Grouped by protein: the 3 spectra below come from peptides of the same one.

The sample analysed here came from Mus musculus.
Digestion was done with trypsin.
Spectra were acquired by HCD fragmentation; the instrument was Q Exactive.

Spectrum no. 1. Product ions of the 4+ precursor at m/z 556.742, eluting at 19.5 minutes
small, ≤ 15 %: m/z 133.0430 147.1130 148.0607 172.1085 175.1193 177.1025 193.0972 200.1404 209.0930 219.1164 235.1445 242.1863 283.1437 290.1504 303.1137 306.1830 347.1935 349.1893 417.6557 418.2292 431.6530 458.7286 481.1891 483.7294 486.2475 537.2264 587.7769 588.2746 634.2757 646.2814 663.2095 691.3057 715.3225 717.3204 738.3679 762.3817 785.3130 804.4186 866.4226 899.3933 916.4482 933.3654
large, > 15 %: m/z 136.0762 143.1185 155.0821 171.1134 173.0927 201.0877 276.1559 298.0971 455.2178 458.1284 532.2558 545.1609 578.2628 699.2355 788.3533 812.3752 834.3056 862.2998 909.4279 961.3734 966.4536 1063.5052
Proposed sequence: C(cam)HC(cam)SPGYVAEPGPPHC(cam)AAKE
Estimated confidence: near certain
Alternative assignments: n/a
Fragment assignments:
- 136.0762: imm. Y
- 862.2998: b7+
- 699.2355: b6+
- 532.2558: y10++
- 155.0821: int PG
- 276.1559: y2+
- 1063.5052: y10+
- 173.0927: int AE-CO
- 545.1609: b4+
- 812.3752: y7+
- 201.0877: int AE
- 298.0971: b2+
- 909.4279: y8+
- 455.2178: y8++
- 458.1284: b3+
- 834.3056: a7+
- 143.1185: int VA-CO
- 578.2628: y5+
- 171.1134: int VA
- 966.4536: y9+
- 961.3734: b8+
- 431.6530: b7++
- 200.1404: int AK
- 715.3225: y6+
- 634.2757: int PPHC(cam)AA
- 483.7294: y9++
- 486.2475: int PGPPH
- 148.0607: y1+
- 418.2292: y4+
- 347.1935: y3+
- 481.1891: b8++
- 588.2746: y11-H2O++ isotope
- 587.7769: y11-H2O++
- 646.2814: int PGPPHC(cam)
- 133.0430: a1+
- 349.1893: int PGPP
- 303.1137: int C(cam)AA
- 537.2264: int PHC(cam)AA

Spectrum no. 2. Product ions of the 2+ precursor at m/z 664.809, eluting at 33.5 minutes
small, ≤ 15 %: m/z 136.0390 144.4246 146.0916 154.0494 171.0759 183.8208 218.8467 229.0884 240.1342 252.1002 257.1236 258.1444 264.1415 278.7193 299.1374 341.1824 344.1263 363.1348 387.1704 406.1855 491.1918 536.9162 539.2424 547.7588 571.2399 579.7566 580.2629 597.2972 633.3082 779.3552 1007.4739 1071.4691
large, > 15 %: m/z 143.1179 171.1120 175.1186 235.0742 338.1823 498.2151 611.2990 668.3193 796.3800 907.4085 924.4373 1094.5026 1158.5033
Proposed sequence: AVSM(ox)QQGLC(cam)YR
Estimated confidence: near certain
Alternative assignments: n/a
Fragment assignments:
- 668.3193: y5+
- 924.4373: y7+
- 796.3800: y6+
- 143.1179: a2+
- 498.2151: y3+
- 1094.5026: y9-CH4SO+
- 907.4085: y7-NH3+
- 1158.5033: y9+
- 175.1186: y1+
- 171.1120: b2+
- 235.0742: int SM(ox)
- 338.1823: y2+
- 611.2990: y4+
- 258.1444: b3+
- 240.1342: b3-H2O+
- 547.7588: y9-CH4SO++
- 363.1348: int SM(ox)Q
- 1071.4691: y8+
- 779.3552: y6-NH3+
- 580.2629: y9++ isotope
- 387.1704: b4-H2O+
- 491.1918: int SM(ox)QQ
- 579.7566: y9++
- 571.2399: y9-NH3++
- 597.2972: b6-CH4SO+
- 1007.4739: y8-CH4SO+
- 341.1824: b4-CH4SO+
- 257.1236: int QQ

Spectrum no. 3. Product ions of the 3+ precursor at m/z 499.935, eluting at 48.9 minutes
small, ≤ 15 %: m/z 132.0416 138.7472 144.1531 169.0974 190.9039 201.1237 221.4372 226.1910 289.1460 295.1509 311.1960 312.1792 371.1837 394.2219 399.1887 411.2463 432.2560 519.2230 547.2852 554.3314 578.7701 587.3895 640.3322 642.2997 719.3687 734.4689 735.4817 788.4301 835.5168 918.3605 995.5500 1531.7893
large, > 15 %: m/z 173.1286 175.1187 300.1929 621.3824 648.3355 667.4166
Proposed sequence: SLGSGTC(cam)TLPLVHR
Estimated confidence: near certain
Alternative assignments: n/a
Fragment assignments:
- 621.3824: y5+
- 173.1286: a2+
- 175.1187: y1+
- 734.4689: y6+
- 201.1237: b2+
- 995.5500: y8+
- 835.5168: y7+
- 311.1960: y5++
- 411.2463: y3+
- 312.1792: y2+
- 295.1509: y2-NH3+
- 640.3322: y12-H2O++
- 394.2219: y3-NH3+

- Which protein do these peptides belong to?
  Latent-transforming growth factor beta-binding protein 2 (Ltbp2, O08999).